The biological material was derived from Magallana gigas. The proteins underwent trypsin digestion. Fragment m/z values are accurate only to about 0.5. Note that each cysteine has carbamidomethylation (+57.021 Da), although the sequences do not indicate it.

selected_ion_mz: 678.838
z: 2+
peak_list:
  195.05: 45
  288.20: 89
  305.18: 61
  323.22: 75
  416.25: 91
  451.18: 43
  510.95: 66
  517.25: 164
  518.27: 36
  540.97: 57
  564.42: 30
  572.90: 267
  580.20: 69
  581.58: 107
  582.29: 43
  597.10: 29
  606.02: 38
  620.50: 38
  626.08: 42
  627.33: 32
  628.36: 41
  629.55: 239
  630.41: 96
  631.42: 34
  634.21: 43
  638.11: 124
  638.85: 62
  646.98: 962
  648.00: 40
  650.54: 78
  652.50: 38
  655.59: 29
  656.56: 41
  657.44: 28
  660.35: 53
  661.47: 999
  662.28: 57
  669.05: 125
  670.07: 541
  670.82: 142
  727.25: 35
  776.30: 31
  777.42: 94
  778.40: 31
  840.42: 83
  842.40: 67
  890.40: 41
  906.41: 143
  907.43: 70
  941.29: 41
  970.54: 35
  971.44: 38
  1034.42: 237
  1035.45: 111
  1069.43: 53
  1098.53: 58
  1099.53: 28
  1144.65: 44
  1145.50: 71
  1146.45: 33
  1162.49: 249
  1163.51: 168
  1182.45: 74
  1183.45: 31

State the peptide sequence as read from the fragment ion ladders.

Precursor record: m/z 678.838 | charge 2+ | neutral mass 1355.661 Da.

Beginning at water plus a proton (19.018), read the y ions from the C-terminus:
y2 288.20: +269.18 = a gap (could be L/I + R, in either order)
y3 416.25: +128.05 = K/Q
y4 517.25: +101.00 = T
y6 777.42: +260.17 = a gap (could be E + M, or F + L/I, or L/I + M(+15.99), or P + Y, in either order)
y7 906.41: +128.99 = E
y8 1034.42: +128.01 = K/Q
y9 1162.49: +128.07 = K/Q
Difference between MH+ and the last y ion: 194.18 = a gap (could be G + H, or P + P, in either order)

b ions, from the N-terminus, starting at a proton (1.007):
b2 195.05: +194.04 = a gap (could be G + H, or P + P, in either order)
b3 323.22: +128.17 = K/Q
b4 451.18: +127.96 = K/Q
b5 580.20: +129.02 = E
b6 727.25: +147.05 = perhaps F, or M(+15.99)
b7 840.42: +113.17 = L/I
b8 941.29: +100.87 = T
b9 1069.43: +128.14 = K/Q
b10 1182.45: +113.02 = L/I
Last b ion to MH+ minus water: 156.21 = R

Result: [194.04](K/Q)(K/Q)E[147.05]LT(K/Q)LR, incomplete where a mass is shown. L stands for leucine or isoleucine, which have the same mass.

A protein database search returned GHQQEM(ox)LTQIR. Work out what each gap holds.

The gap of 194.04 is GH, calculated 194.080.
The gap of 147.05 is M(ox), calculated 147.035.
Total: 1355.662 Da calculated, 1355.661 Da from the precursor.

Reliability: 99%
Peaks accounted for: 288.20 = y2; 416.25 = y3; 517.25 = y4; 777.42 = y6; 906.41 = y7; 1034.42 = y8; 1162.49 = y9; 195.05 = b2; 323.22 = b3; 451.18 = b4; 580.20 = b5; 727.25 = b6; 840.42 = b7; 941.29 = b8; 1069.43 = b9; 1182.45 = b10; 1144.65 = y9-18; 1145.50 = y9-17; 572.90 = y9-18^2; 305.18 = b3-18; 670.07 = parent-18^2; 518.27 = y4 iso1; 778.40 = y6 iso1; 907.43 = y7 iso1; 1035.45 = y8 iso1; 1146.45 = y9-17 iso1; 1163.51 = y9 iso1; 1183.45 = b10 iso1